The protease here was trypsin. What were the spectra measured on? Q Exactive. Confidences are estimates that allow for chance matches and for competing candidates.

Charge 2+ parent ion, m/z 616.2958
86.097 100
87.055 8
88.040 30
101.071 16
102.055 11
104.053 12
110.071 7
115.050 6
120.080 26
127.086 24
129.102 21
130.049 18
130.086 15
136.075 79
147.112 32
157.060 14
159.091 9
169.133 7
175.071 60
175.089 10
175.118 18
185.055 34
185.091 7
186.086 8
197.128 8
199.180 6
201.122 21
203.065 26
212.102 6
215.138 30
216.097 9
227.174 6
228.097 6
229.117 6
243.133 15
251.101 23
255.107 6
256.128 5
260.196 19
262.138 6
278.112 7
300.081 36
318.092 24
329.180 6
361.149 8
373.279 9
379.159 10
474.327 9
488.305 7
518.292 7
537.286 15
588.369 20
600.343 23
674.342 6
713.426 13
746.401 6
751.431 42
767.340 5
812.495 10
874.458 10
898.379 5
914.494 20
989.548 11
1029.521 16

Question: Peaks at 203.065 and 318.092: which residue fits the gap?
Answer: The peaks are 115.027 apart, matching aspartate (D) with residue mass 115.027.

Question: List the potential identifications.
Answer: DSDYYNTLLK - very strong

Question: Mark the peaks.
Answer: imm L/I (86.097), imm N (87.055), a1 (88.040), y1-H2O (129.102), y1-NH3 (130.086), imm Y (136.075), y1 (147.112), a2 (175.071), b2-H2O (185.055), internal TL-H2O (197.128), internal LL-CO (199.180), b2 (203.065), internal TL (215.138), internal NT (216.097), internal LL (227.174), y2 (260.196), internal YN (278.112), b3-H2O (300.081), b3 (318.092), internal NTL (329.180), internal YNT-H2O (361.149), y3 (373.279), internal YNT (379.159), y4 (474.327), y5 (588.369), y6 (751.431), y7 (914.494), y8 (1029.521)

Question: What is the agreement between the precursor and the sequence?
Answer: m/z calculated: 616.2957. Resulting error: +0.2 ppm.

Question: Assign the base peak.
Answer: m/z 86.097 is identified as imm L/I, representing the immonium ion of leucine or isoleucine.

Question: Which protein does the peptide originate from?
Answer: AP complex subunit beta (AP2B1, A0A671WDN0), residues 273 to 282.

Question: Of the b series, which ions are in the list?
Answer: b2 and b3.